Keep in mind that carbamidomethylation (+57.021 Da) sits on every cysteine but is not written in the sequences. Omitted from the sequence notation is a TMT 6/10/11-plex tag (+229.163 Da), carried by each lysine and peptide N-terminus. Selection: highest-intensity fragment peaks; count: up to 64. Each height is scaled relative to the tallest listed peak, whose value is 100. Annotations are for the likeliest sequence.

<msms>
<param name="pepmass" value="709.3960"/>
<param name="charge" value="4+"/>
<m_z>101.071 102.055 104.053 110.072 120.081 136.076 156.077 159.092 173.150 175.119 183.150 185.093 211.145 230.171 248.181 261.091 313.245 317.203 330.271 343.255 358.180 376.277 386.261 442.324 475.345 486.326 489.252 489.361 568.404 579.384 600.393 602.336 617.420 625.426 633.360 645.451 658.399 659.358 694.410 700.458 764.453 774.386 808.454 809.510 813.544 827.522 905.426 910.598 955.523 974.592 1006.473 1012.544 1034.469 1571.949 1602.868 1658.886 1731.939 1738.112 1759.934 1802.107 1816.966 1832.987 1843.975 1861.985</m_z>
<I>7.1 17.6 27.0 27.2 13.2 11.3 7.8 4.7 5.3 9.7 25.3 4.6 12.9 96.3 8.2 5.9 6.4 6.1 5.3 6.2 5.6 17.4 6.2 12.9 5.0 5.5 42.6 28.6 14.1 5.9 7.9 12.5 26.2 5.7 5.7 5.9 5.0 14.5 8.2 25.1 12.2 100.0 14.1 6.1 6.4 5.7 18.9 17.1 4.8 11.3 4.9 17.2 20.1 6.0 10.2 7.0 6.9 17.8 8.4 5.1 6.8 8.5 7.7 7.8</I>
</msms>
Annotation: 101.07 [immonium Q], 102.06 [immonium E], 104.05 [immonium M], 230.17 [intact tag], 317.20 [b_1], 358.18 [internal-PLM(ox)], 489.25 [b_3], 489.36 [y_2], 568.40 [internal-PLK], 600.39 [y_3-NH3], 602.34 [b_4], 617.42 [y_3], 625.43 [internal-PLKG], 633.36 [internal-M(ox)QK], 659.36 [b_5], 700.46 [y_4-CH4SO], 764.45 [y_4], 774.39 [b_6], 813.54 [y_5-CH4SO], 827.52 [internal-PLKGTT], 905.43 [b_7], 910.60 [y_6-CH4SO], 974.59 [y_6], 1006.47 [a_8], 1034.47 [b_8], 1658.89 [b_12], 1731.94 [a_13], 1759.93 [b_13]
Leading candidate: SGDLGDMEPLKGTTPLM(ox)QKI (high, 99%)
Modified residues: oxidation on M17 | Theoretical neutral mass: 2833.5538 Da | Backbone bonds with an ion: 13 of 19 | From protein: Isoform 1AC of Catenin delta-1 (CTNND1, O60716-3) | Residues: 920-939 | Measured neutral mass: 2833.555 Da | Residues whose order the peaks leave open: G2-D3, P9-G12, P15-L16, K19-I20

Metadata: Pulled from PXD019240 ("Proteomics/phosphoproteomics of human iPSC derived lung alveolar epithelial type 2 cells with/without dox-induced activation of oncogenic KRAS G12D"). The sample comes from Homo sapiens. Conditions of this sample: strain: iPSC line with NKX2-1 GFP and SFTPC tdTomato reporters; material: iPSC-derived alveolar epithelial type 2 cells; genotype: doxycycline-inducible KRAS G12D in AAVS1; extract: whole proteome; tmt mix: doxycycline vs vehicle. Proteolysis: trypsin. Instrument | Q Exactive HF-X. The peak lists were processed by MaxQuant, which moves fragments of known charge to their 1+ m/z.